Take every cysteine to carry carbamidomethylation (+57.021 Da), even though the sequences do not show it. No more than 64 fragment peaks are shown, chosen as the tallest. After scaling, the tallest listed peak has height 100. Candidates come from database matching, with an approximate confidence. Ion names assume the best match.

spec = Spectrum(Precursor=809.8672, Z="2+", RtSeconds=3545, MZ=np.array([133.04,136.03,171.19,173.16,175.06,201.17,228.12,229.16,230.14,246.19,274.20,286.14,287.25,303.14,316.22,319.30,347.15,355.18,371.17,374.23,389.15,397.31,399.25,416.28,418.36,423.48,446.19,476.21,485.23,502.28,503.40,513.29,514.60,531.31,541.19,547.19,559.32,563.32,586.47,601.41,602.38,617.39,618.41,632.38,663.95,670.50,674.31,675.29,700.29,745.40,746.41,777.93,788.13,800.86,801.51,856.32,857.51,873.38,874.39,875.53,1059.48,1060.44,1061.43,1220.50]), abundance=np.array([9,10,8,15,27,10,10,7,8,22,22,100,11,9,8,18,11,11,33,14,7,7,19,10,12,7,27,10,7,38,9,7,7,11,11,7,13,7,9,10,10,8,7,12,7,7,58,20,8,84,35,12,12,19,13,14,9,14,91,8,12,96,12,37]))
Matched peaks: y1 +R 175.06; y2 +A 246.19; y3 +Q 374.23; y4 +Q 502.28; y5 +D 617.39; y6 +G 674.31; y7 +A 745.40; y8 +Q(deam) 874.39; y9 +W 1060.44; y10 +C 1220.50; b2 +IG 171.19; b3 +D 286.14; b4 +L 399.25; b5 +C 559.32; y2-H2O 228.12; y4-NH3 485.23; b5-H2O 541.19; a4 371.17; a5 531.31; b7-H2O or y8-H2O 856.32; precursor-H2O++ 800.86; y4 M+1 503.40; y6 M+1 675.29; y7 M+1 746.41; y8 M+1 875.53; y9 M+1 1061.43
Peptide candidates:
  IGDLCWQ(deam)AGDQQAR (fair)
  IGDLCWQAGDQ(deam)QAR (speculative)

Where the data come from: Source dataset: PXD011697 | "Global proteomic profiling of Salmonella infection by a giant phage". Experimental condition: organism: Salmonella enterica serovar Typhimurium; material: cells; medium: M9CA medium with glucose. The protease used was trypsin. Source instrument: Orbitrap Fusion Lumos. Low-resolution MS/MS; allow 0.5 m/z on fragment masses.